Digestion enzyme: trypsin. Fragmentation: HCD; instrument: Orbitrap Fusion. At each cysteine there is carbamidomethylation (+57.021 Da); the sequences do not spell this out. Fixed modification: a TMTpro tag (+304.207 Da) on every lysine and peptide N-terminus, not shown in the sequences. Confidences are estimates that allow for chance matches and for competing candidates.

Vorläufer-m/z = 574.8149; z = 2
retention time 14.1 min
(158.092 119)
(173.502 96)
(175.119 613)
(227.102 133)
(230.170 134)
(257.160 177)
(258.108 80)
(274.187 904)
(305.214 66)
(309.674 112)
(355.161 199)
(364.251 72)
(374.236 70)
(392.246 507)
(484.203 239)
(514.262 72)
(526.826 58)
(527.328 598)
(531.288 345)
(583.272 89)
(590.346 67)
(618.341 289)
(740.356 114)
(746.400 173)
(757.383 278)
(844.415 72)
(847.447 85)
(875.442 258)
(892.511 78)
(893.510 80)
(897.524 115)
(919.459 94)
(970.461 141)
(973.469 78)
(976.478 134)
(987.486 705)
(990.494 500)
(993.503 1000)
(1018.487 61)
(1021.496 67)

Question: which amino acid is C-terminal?
Arginine, i.e. R.

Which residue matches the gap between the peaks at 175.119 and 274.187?
Difference 99.068, in line with valine (V) (residue mass 99.068).

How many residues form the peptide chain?
Residues: 7.

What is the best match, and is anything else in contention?
#1 SPEQEVR, probability 0.99

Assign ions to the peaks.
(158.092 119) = y1-NH3
(173.502 96) = ?
(175.119 613) = y1
(227.102 133) = internal PE
(230.170 134) = ?
(257.160 177) = y2-NH3
(258.108 80) = internal EQ
(274.187 904) = y2
(305.214 66) = whole tag
(309.674 112) = ?
(355.161 199) = internal PEQ
(364.251 72) = a1
(374.236 70) = ?
(392.246 507) = b1
(484.203 239) = internal PEQE
(514.262 72) = y4-NH3
(526.826 58) = ?
(527.328 598) = ?
(531.288 345) = y4
(583.272 89) = internal PEQEV
(590.346 67) = a3
(618.341 289) = b3
(740.356 114) = y6-NH3
(746.400 173) = b4
(757.383 278) = y6
(844.415 72) = ?
(847.447 85) = a5
(875.442 258) = b5
(892.511 78) = ?
(893.510 80) = ?
(897.524 115) = ?
(919.459 94) = ?
(970.461 141) = ?
(973.469 78) = ?
(976.478 134) = ?
(987.486 705) = ?
(990.494 500) = ?
(993.503 1000) = ?
(1018.487 61) = ?
(1021.496 67) = ?

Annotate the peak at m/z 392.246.
The m/z 392.246 peak is b1, meaning the first residue (S), charge 1+.

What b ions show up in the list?
b1, b3, b4 and b5.

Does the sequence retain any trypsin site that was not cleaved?
No missed sites.

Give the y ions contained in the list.
y1, y2, y4 and y6.